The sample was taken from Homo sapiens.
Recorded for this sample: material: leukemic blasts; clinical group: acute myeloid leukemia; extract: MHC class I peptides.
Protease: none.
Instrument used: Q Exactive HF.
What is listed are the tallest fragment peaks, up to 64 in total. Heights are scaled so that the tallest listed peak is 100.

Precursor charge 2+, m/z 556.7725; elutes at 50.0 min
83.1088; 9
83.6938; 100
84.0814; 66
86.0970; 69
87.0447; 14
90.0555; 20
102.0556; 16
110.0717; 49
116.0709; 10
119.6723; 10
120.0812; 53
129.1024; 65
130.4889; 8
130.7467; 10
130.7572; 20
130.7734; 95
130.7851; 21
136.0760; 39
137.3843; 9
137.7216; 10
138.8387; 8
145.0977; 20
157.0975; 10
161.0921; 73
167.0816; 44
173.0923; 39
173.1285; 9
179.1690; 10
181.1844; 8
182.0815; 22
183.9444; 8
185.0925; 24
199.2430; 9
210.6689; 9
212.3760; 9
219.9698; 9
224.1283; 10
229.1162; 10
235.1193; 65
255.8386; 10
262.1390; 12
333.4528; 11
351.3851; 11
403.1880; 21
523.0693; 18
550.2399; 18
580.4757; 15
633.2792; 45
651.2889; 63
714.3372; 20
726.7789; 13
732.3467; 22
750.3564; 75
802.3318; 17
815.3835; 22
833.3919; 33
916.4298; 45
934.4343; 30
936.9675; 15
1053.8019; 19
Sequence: HPWETVTTAA
ID confidence: 0.99
Lower-ranked matches: n/a
Chemical formula: C50H73N13O16
Calculated monoisotopic mass: 1111.5298 Da
Matched intensity: 33%
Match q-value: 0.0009
Species: Homo sapiens
Neutral mass: 1111.530 Da
Order not shown by the fragments: H1-P2, W3-E4
Peak labels: y1 (90.0555) | immonium E (102.0556) | immonium H (110.0717) | y2 (161.0921) | b2 (235.1193) | y3 (262.1390) | b3-18 (403.1880) | b4 (550.2399) | b5-18 (633.2792) | b5 (651.2889) | b6-18 (732.3467) | b6 (750.3564) | b7-18 (833.3919) | b8-18 (934.4343)